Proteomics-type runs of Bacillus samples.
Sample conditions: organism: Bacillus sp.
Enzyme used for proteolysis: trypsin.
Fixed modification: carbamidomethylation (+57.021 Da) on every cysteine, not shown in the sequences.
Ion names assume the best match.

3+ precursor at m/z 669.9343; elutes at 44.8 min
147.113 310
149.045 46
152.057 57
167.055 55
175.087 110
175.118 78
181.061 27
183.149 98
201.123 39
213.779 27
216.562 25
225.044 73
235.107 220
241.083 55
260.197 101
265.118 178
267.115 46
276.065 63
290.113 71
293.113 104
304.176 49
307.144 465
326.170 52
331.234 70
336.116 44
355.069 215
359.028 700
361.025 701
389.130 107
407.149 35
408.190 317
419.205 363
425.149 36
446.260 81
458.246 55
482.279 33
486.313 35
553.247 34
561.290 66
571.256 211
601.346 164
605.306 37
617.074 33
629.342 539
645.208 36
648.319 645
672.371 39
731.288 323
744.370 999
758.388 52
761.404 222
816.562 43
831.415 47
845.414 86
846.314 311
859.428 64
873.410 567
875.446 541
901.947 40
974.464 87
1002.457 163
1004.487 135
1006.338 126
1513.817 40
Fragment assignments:
mz,ion
147.113,y1 +K
307.144,y2 +C
408.190,y3 +T
571.256,y4 +Y
731.288,y5 +C
846.314,y6 +D
1006.338,y7 +C
419.205,b3 +DFR
629.342,b5 +PI
744.370,b6 +D
873.410,b7 +E
1002.457,b8 +E
553.247,y4-H2O
235.107,a2
601.346,a5
845.414,a7
974.464,a8
265.118,internal YT
276.065,internal CD
304.176,internal FR
326.170,internal PID
425.149,internal CYT
Candidates, best first:
- DFRPIDEECDCYTCK - 99%
PTMs: only the fixed ones
Elemental formula: C82H122N22O31S3
Intensity explained: 52%
Bonds covered: 11 of 14